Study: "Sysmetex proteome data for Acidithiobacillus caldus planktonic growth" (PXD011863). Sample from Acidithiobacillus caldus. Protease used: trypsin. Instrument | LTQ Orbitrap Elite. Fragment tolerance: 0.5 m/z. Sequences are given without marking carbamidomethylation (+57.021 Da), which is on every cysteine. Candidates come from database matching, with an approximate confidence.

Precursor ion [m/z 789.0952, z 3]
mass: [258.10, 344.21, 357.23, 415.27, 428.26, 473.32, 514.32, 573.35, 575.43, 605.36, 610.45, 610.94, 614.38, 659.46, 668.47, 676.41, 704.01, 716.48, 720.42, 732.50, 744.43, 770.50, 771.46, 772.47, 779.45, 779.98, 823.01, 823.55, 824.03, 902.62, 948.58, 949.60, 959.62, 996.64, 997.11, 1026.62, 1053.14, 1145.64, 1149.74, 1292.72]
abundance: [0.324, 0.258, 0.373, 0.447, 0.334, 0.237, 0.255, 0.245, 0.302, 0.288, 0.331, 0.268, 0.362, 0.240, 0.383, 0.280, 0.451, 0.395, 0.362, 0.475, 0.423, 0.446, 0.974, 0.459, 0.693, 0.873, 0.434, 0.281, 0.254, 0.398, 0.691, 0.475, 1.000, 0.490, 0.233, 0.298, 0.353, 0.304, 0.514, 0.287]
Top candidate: AIEEPLRQIVAN[+0.9840]AGGEGSVVLNK
Posterior probability: 98%
Chemical formula: C102H173N29O35; Precursor mass error: -0.5 ppm; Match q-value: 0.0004; Taxon: Acidithiobacillus caldus; Observed mass: 2364.264 Da; Order not shown by the fragments: A1-E3, E4-V10, G15-E16, S18-V19, N22-K23
What each peak is: {"473.32": "y4", "659.46": "y6", "716.48": "y7", "902.62": "y9", "959.62": "y10", "1145.64": "y12", "573.35": "y12 2+", "1026.62": "y20 2+", "1149.74": "b10", "575.43": "b10 2+", "610.94": "b11 2+", "668.47": "b12 2+", "704.01": "b13 2+", "732.50": "b14 2+", "996.64": "b20 2+", "1053.14": "b21 2+"}